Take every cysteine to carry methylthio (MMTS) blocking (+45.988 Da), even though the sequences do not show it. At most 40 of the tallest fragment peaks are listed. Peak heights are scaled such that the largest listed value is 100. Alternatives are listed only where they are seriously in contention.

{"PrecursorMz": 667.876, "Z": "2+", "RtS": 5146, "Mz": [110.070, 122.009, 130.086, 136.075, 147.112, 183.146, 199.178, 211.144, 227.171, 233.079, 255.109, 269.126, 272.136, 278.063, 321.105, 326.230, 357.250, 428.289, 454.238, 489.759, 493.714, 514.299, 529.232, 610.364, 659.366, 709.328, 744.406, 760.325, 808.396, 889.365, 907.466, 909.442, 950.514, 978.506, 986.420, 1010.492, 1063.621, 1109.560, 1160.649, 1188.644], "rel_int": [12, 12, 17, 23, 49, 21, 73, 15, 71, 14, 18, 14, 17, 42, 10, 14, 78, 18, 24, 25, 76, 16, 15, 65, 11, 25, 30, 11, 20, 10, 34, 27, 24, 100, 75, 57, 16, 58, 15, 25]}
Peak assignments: 147.112 = y1 +K, 357.250 = y3 +PI, 428.289 = y4 +A, 1063.621 = y9, 610.364 = y10++ +R, 272.136 = b2 +DR, 744.406 = b6, 907.466 = b7 +Y, 454.238 = b7++, 978.506 = b8 +A, 489.759 = b8++, 1188.644 = b10 +PI, 130.086 = y1-NH3, 255.109 = b2-NH3, 950.514 = a8, 1160.649 = a10, 659.366 = precursor-NH3++, 211.144 = internal PI, 136.075 = Y immonium
Candidate sequences: {"DRPYLVYAPIK": "99%"}
PTMs: none
Theoretical neutral mass: 1333.7394 Da
Bond coverage: 6 of 10
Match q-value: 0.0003
Source protein: procollagen-proline 4-dioxygenase (HPBE_LOCUS11724, A0A3P7ZZI6)
Residues: 287-297
Precursor neutral mass: 1333.737 Da

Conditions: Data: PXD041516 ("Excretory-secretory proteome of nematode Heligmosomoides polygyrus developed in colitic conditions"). The analysed material came from Heligmosomoides polygyrus bakeri. L4 larvae collected 6 days post infection, cultured in vitro by sex; excretory-secretory proteins trypsin digested; LC-MS/MS on LTQ Orbitrap Elite (HCD); Mascot search against NCBInr Nematoda. Experimental condition: material: excretory-secretory products; time: L4 stage (6 days post infection). Proteins were cut into peptides with trypsin. These spectra were measured on LTQ Orbitrap Elite.